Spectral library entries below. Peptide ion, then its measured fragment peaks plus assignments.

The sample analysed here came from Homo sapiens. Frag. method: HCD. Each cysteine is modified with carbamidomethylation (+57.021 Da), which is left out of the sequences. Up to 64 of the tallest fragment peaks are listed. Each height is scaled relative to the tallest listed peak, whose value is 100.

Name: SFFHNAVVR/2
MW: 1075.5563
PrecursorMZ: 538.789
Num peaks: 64
110.072 60 imm. H
120.081 57 imm. F
129.103 29
130.087 14
136.076 19
147.113 20
157.098 4
158.093 5 y1-NH3
159.092 8
159.113 13
167.056 10
171.113 10 AV internal
173.129 15
175.120 42 y1
183.114 7
185.093 5
187.145 7
199.108 10
201.123 18
207.114 68 a2
213.089 7
215.139 4
233.166 14
235.108 27 b2
252.110 8 HN internal
257.140 8 FH-CO internal
257.164 4 y2-NH3
261.160 11
262.165 14
274.188 14 y2
278.156 6
285.134 25 FH internal
299.063 37
301.061 44
312.193 9
348.202 71 y6^2+
358.143 4
361.028 8
373.259 4 y3
399.183 4
404.218 8
417.035 21
421.737 39 y7^2+
444.294 26 y4
454.974 12
465.956 5
477.242 12
495.268 8 y8^2+
496.986 11
529.776 8 p-H2O^2+
530.279 10 p-NH3^2+
541.305 4 y5-NH3
558.338 100 y5
576.311 9
603.320 23
678.367 4 y6-NH3
689.395 4
695.398 73 y6
712.277 4
740.379 8
742.372 7
747.419 4
842.467 50 y7
1027.522 10
How sure: almost certain

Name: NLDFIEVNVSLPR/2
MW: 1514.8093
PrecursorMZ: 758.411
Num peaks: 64
101.072 9
102.055 8 imm. E
110.072 9
115.087 8
120.081 27 imm. F
129.102 11
130.087 9
136.076 11
147.113 16
155.118 11
169.134 10
173.092 7
175.119 15 y1
183.113 20 SL-H2O internal
186.088 7
187.144 26
197.391 12
200.140 89 a2
201.124 19 SL internal
211.108 18 b2-NH3
214.119 10 VN internal
215.139 20 IE-CO internal
228.135 82 b2
229.119 19 LD internal
242.150 8
243.134 8 IE internal
246.181 7
263.103 8 DF internal
272.172 34 y2
285.155 9
313.187 8 VNV internal
325.151 8 b3-H2O
326.134 7 b3-NH3
343.161 51 b3
344.183 8
376.186 7 LDF internal
385.256 12 y3
388.256 7
426.272 7
427.275 11
459.295 9
462.238 7 a4
469.278 9
472.289 23 y4
490.230 19 b4
530.331 14
543.273 7
571.357 10 y5
643.415 9
685.401 36 y6
714.452 12
784.469 44 y7
785.484 20
856.530 11
905.487 11
913.511 100 y8
927.565 10
929.523 13
972.442 9
1026.596 61 y9
1058.587 7
1085.533 8
1173.666 42 y10
1288.692 61 y11
How sure: almost certain

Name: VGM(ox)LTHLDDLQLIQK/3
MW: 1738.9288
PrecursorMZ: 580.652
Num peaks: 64
120.081 2
129.103 8 a2
130.087 2 y1-NH3
133.061 8
136.076 2
147.113 12 y1
157.098 13 b2
185.166 2
213.160 2
227.176 2 LI internal
242.150 2 LQ internal
248.161 18
257.161 2 y2-H2O
258.147 2 y2-NH3
275.172 7 y2
304.132 3 b3
310.176 2
328.165 2 b6^2+
361.245 20
388.255 6 y3
398.982 4
454.978 2
459.274 2
474.231 2
480.227 2
499.737 8 b9^2+
501.339 12 y4
528.627 2
528.951 2
531.289 2
542.277 3
556.270 3 b10^2+
559.318 13 p-CH4SO^3+
564.790 3
570.781 2
574.981 8 p-NH3^3+
592.101 4
611.303 2 b11-H2O^2+
611.846 7 y10^2+
612.372 3 y5-NH3
620.309 9 b11^2+
629.397 11 y5
661.164 8
662.366 8 y11^2+
676.857 6 b12^2+
689.161 3
690.036 2
700.846 2
718.913 23 y12^2+
742.487 4 y6
747.830 2
748.376 2
749.108 3
757.384 8
774.244 3
788.938 15 y14-CH4SO^2+
792.430 31 y13^2+
811.937 3 y14-H2O^2+
820.939 100 y14^2+
972.539 9 y8
973.554 2
998.478 4 b9
1111.540 2 b10
1316.077 2
How sure: almost certain

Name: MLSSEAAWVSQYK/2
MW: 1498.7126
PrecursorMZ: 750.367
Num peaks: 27
114.879 4
134.908 4
136.076 5 imm. Y
172.117 10
217.138 100 a2
245.134 26 b2
283.222 6
304.565 6
310.179 9 y2
332.166 8 b3
350.986 8
354.394 6
454.977 11
464.975 7
496.002 7
525.271 35 y4
624.338 26 y5
706.546 8
810.415 37 y6
881.459 35 y7
882.473 13
952.504 16 y8
1168.589 10
1255.587 51
1256.632 11
1290.340 10
1431.314 9
How sure: almost certain